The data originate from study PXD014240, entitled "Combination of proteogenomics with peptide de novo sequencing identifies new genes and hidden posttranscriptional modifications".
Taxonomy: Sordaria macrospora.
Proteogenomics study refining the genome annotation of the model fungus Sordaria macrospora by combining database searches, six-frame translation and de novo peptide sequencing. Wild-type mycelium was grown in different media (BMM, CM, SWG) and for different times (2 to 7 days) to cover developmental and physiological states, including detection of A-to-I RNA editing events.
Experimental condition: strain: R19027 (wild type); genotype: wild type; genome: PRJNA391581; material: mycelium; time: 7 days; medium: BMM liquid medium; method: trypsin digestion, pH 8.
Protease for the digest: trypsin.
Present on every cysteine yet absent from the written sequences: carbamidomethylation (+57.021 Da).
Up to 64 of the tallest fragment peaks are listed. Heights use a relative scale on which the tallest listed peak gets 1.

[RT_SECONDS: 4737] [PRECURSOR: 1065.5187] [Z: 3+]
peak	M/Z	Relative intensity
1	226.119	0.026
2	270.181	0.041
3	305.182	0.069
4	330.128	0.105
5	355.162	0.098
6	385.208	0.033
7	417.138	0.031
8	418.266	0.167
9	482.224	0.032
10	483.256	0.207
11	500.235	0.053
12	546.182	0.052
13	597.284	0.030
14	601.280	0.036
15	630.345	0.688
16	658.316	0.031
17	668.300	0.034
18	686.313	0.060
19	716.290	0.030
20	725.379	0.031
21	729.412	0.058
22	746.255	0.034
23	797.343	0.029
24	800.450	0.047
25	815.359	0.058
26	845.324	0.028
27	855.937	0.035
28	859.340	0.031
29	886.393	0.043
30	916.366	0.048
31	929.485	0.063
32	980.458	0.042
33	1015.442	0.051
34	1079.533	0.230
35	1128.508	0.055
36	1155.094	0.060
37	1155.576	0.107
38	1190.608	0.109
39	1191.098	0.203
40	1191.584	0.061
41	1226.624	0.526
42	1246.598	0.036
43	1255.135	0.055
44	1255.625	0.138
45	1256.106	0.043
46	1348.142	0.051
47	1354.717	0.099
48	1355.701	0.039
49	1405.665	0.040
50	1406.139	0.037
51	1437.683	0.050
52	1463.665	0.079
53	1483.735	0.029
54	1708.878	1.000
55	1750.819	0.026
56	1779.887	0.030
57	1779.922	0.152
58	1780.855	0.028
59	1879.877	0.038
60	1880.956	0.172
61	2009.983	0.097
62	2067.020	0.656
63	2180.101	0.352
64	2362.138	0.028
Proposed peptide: GIVDDWEAELGETAPGAEKPAEEAVPDLSAK, almost certain, 99%
Modified residues: none | Monoisotopic mass: 3193.5303 Da | Precursor error: +1.2 ppm | Explained intensity: 77% | Bonds covered: 20 of 30 | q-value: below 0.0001 | Protein's organism: Sordaria macrospora | Residues the ladder does not order: G1-V3, P15-E18, P20-E22, P26-D27, S29-K31
Peaks accounted for: 226.119: int. APG, 270.181: b3, 305.182: y3, 330.128: int. VDD, 355.162: int. PGAE, 385.208: b4, 417.138: int. DDW, 418.266: y4, 482.224: b5-H2O, 483.256: int. PGAEK, 500.235: b5, 546.182: int. DDWE, 597.284: int. PAEEAV, 630.345: y6, 658.316: a6, 668.300: b6-H2O, 686.313: b6, 729.412: y7, 797.343: b7-H2O, 800.450: y8, 815.359: b7, 886.393: b8, 929.485: y9, 1015.442: b9, 1128.508: b10, 1190.608: y24++, 1226.624: y12, 1246.598: y25-NH3++, 1348.142: y26++, 1354.717: y13, 1405.665: y27++, 1708.878: y17, 1779.922: y18, 1880.956: y19, 2009.983: y20, 2067.020: y21, 2180.101: y22